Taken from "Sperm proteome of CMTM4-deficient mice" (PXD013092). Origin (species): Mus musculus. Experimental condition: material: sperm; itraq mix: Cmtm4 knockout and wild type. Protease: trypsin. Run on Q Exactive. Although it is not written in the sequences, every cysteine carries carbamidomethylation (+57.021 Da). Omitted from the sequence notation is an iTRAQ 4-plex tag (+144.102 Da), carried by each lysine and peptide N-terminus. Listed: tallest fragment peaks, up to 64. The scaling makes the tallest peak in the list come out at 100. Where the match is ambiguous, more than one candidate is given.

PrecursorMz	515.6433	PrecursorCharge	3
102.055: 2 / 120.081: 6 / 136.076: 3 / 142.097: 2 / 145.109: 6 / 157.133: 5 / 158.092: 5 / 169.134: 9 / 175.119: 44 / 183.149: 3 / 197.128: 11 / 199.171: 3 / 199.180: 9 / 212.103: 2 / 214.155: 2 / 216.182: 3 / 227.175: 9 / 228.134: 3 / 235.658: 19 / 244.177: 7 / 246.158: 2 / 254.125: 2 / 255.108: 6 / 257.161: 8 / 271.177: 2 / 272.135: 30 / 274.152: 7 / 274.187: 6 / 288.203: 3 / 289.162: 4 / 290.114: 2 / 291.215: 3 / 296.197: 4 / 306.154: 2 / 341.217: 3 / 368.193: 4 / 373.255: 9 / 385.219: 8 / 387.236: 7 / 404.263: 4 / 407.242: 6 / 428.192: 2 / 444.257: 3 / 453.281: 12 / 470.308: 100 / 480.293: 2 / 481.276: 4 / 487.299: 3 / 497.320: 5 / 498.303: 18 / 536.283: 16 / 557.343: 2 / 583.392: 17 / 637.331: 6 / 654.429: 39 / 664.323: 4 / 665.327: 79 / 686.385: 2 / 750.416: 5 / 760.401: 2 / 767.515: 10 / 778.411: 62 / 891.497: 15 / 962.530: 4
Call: VYEELLAIPVVR
Estimated confidence: high
Modifications: only the fixed ones
Elemental formula: C70[13C]3H121N16[15N]O19
Monoisotopic mass: 1543.9096 Da
Mass error: -1.0 ppm
Matched intensity: 77%
Backbone bonds with an ion: 11 of 11
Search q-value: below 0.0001
Organism: Mus musculus
Observed mass: 1543.908 Da
Residues the ladder does not order: none
Peak annotations:
175.119 → y1
274.187 → y2
373.255 → y3
470.308 → y4
235.658 → y4 2+
583.392 → y5
654.429 → y6
767.515 → y7
244.177 → b1
407.242 → b2
536.283 → b3
665.327 → b4
778.411 → b5
891.497 → b6
962.530 → b7
158.092 → y1-NH3
257.161 → y2-NH3
453.281 → y4-NH3
760.401 → b5-H2O
216.182 → a1
637.331 → a4
750.416 → a5
169.134 → PV-CO internal
197.128 → PV internal
199.180 → LL-CO internal
227.175 → LL internal
296.197 → PVV internal
102.055 → immonium E
136.076 → immonium Y
145.109 → cleaved tag